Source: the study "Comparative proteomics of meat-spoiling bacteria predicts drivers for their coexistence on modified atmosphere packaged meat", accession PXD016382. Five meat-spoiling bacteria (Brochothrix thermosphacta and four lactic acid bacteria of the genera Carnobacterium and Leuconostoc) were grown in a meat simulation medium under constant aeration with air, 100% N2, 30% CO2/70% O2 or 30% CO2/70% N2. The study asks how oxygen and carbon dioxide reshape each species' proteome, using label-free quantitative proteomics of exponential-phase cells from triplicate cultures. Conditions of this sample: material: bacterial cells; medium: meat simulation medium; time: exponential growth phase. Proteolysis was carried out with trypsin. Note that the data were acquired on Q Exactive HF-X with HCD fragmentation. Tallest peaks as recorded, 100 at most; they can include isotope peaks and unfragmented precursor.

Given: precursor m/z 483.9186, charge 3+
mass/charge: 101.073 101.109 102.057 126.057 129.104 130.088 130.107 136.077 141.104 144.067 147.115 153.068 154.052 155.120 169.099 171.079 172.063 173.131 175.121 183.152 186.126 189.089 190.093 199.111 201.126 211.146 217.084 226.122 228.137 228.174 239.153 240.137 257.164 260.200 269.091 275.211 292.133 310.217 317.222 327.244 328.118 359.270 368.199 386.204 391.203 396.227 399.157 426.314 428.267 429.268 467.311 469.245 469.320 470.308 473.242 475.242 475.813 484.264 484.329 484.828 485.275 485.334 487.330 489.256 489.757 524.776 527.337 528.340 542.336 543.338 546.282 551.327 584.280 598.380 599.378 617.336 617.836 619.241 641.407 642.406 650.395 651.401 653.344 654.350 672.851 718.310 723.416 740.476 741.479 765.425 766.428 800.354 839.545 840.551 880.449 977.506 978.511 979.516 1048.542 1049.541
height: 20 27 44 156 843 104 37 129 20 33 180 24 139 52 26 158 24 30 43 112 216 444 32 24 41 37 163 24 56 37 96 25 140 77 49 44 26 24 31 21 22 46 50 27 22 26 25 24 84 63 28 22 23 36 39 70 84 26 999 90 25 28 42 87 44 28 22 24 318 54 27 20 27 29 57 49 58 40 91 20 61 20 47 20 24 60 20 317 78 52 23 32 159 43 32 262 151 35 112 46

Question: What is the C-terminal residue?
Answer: The residue is lysine (K).

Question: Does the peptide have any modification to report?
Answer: No, nothing to report.

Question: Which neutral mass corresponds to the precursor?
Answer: The calculation (m/z − 1.00728) × 3 returns 1448.734 Da.

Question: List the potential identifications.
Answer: SEGKAPDDYQVIK, probability 0.99

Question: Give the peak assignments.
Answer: 129.104 is y1-H2O, 189.089 is a2, 977.506 is y8, 147.115 is y1, 217.084 is b2, 978.511 is y8 iso1, 257.164 is int(GKA), 136.077 is imm(Y), 1048.542 is y9, 130.088 is y1-NH3, 489.256 is y8++, 260.200 is y2, 650.395 is y5, 718.310 is int(PDDYQV), 617.836 is y11++ iso1, 765.425 is y6, 617.336 is y11++, 1049.541 is y9 iso1, 359.270 is y3, 102.057 is imm(E), 489.757 is y8++ iso1, 487.330 is y4, 619.241 is int(PDDYQ), 473.242 is b5, 130.107 is y1-H2O iso1, 470.308 is y4-NH3, 979.516 is y8 iso2, 800.354 is b8, 190.093 is a2 iso1, 880.449 is y7, 524.776 is y9++, 101.109 is imm(K), 399.157 is int(APDD), 672.851 is y12-H2O++, 469.320 is y4-H2O, 766.428 is y6 iso1, 328.118 is int(PDD), 391.203 is int(YQV), 101.073 is imm(Q), 651.401 is y5 iso1
Likely co-fragmented peptide: KVVVPQGLK, charge 2, m/z 484.32; its peaks: 228.174 is b2, 317.222 is y3, 327.244 is b3, 426.314 is b4, 542.336 is y5, 641.407 is y6, 740.476 is y7, 839.545 is y8